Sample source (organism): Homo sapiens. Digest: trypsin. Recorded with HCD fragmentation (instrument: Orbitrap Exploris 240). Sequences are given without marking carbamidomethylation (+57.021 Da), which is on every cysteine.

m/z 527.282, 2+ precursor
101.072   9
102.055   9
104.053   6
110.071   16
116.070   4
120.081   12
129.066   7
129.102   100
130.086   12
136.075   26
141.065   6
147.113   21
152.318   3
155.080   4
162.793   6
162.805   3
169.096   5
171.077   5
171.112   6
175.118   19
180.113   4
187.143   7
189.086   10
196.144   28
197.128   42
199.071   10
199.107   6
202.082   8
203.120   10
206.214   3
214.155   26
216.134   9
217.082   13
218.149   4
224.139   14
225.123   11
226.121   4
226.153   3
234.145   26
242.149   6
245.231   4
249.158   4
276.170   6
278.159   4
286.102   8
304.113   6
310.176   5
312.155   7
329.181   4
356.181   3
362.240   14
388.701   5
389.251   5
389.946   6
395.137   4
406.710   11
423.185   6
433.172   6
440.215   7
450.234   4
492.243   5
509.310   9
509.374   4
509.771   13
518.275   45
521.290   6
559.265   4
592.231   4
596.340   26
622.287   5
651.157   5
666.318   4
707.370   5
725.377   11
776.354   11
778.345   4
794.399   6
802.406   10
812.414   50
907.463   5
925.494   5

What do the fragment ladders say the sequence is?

Precursor m/z 527.282, charge 2+, neutral mass 1052.549 Da.

The y series goes from the C-terminus, and its starting value is water plus a proton (19.018):
y1 147.113: +128.095 = K
y2 234.145: +87.032 = S
y3 362.240: +128.095 = K
y4 509.310: +147.070 = F
y5 596.340: +87.030 = S
y6 725.377: +129.037 = E
y7 812.414: +87.037 = S
y8 925.494: +113.080 = L/I
Delta mass, final y ion to intact peptide (MH+): 128.06 = Q

In the b series, reading runs from the N-terminus and begins at a proton (1.007):
b2 242.149: +241.142 = possibly L/I + Q (order not shown)
b3 329.181: +87.032 = S

It matches QLSESFKSK, which is 1052.550 Da by calculation. These steps cannot tell L from I.

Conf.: 99%
Matched peaks:
y1 147.113
y2 234.145
y3 362.240
y4 509.310
y5 596.340
y6 725.377
y7 812.414
y7^2 406.710
y8 925.494
b2 242.149
b3 329.181
y1-18 129.102
y1-17 130.086
y2-18 216.134
y6-18 707.370
y7-18 794.399
b2-18 224.139
b2-17 225.123
b3-17 312.155
b4-18 440.215
b7-18 802.406
a1 101.072
a2 214.155
precursor-18^2 518.275
SE-28 internal 189.086
SE-18 internal 199.071
SE internal 217.082
FK internal 276.170
SES-18 internal 286.102
SES internal 304.113
SFKS internal 450.234
ESFK internal 492.243
E immonium 102.055
F immonium 120.081